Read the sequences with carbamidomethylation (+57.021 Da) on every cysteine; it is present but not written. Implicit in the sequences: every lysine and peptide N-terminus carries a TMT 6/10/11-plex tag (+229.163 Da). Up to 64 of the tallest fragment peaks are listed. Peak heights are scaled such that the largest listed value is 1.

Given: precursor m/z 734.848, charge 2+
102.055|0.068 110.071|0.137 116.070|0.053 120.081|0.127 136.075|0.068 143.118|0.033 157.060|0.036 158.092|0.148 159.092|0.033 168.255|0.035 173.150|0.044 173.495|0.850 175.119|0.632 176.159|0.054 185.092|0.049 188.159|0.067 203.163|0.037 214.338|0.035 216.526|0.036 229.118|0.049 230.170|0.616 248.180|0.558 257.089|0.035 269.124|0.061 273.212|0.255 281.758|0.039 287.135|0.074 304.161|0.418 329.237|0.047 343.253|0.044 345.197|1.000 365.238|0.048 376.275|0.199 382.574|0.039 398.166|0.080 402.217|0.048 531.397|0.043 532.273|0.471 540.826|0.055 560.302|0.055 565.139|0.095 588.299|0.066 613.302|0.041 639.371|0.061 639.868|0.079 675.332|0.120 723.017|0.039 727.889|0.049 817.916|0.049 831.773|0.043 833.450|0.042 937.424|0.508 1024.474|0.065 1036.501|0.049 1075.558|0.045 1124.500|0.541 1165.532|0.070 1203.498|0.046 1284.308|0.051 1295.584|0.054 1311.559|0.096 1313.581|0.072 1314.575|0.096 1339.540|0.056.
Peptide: N(deam)GWSFDVEER
Estimated confidence: very high
Elemental formula: C62[13C]4H94N15[15N]O22; Theoretical neutral mass: 1467.6833 Da
Ions assigned: 102.055 imm(E) | 120.081 imm(F) | 158.092 y1-NH3+ | 159.092 imm(W) | 175.119 y1+ | 229.118 VE internal | 230.170 intact tag | 287.135 y2-NH3+ | 304.161 y2+ | 345.197 b1+ | 402.217 b2+ | 532.273 y4+ | 560.302 a3+ | 588.299 b3+ | 675.332 b4+ | 937.424 b6+ | 1036.501 b7+ | 1124.500 y9+ | 1165.532 b8+

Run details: Sampled organism(s): Sus scrofa domesticus. Experimental condition: strain: Large White; material: myocardial tissue. The sample was digested using trypsin. Fragmentation was carried out by HCD, with Orbitrap Fusion as the instrument.